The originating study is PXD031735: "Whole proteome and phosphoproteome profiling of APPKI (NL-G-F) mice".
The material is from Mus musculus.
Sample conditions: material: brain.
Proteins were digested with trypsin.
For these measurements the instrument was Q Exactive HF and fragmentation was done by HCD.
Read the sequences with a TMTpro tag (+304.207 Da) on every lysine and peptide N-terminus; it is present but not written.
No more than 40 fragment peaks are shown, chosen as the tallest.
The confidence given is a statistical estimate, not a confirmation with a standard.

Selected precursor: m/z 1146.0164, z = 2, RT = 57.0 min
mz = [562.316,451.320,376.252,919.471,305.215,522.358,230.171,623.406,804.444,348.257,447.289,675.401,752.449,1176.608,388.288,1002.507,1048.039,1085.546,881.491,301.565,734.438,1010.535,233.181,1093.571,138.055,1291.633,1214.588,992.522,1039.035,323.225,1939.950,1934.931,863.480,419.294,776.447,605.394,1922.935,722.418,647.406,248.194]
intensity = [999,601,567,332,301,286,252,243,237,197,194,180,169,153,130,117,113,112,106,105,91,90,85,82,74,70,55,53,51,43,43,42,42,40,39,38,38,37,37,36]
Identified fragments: 451.320 [y1+], 522.358 [y2+], 623.406 [y3+], 752.449 [y4+], 881.491 [y5+], 1010.535 [y6+], 376.252 [b1+], 447.289 [b2+], 562.316 [b3+], 675.401 [b4+], 804.444 [b5+], 919.471 [b6+], 605.394 [y3-H2O+], 734.438 [y4-H2O+], 863.480 [y5-H2O+], 992.522 [y6-H2O+], 1093.571 [y7-H3PO4+], 1002.507 [b7-H3PO4+], 348.257 [a1+], 419.294 [a2+], 647.406 [a4+], 776.447 [a5+], 305.215 [cleaved tag]
What it could be:
- AADLEDT(ph)T(ph)EEETAK | 99%
Elemental formula: C77[13C]14H151N17[15N]4O42P2
Monoisotopic mass: 2290.0152 Da
Share of listed intensity explained: 78%
Bond coverage: 12 of 13
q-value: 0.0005
Taxon: Mus musculus